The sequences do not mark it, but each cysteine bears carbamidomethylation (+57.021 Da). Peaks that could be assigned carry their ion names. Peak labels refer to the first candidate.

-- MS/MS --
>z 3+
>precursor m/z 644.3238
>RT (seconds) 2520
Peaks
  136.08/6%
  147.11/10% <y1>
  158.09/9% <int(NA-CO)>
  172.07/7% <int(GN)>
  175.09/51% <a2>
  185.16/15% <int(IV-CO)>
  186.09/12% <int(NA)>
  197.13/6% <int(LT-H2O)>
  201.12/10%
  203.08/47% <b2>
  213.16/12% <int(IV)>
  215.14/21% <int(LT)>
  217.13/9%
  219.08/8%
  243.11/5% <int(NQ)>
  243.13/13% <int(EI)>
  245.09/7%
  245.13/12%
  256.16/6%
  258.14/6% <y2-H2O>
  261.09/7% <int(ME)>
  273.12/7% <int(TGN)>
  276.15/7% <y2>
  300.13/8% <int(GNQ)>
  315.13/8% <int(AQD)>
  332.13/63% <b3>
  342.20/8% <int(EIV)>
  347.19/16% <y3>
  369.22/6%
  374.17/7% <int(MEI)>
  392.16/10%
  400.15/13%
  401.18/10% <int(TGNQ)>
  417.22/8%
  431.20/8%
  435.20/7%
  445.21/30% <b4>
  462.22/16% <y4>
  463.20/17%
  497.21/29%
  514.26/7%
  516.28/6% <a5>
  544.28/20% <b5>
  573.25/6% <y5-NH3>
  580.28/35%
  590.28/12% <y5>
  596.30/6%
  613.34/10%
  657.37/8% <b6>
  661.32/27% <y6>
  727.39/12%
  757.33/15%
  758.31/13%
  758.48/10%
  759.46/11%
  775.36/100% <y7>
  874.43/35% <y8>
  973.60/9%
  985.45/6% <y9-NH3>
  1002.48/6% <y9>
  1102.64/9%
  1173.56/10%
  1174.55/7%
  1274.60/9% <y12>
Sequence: AMEIVLTGNQVNAQDAEK - 0.99
Modified residues: none
Mass error: +1.5 ppm
Matched intensity: 67%
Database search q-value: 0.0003
From protein: Probable enoyl-CoA hydratase, mitochondrial (PSYICH_LOCUS2354, A0A9P0G7N4)
Organism: Psylliodes chrysocephalus
Measured neutral mass: 1929.950 Da
Residues the ladder does not order: A1-M2, T7-N9

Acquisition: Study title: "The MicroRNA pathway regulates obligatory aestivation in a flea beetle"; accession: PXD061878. The sample was sourced from Psylliodes chrysocephalus. Conditions of this sample: material: whole body, adult females (pool of 4). Proteolysis: trypsin. Spectra were acquired by HCD fragmentation; the instrument was Q Exactive.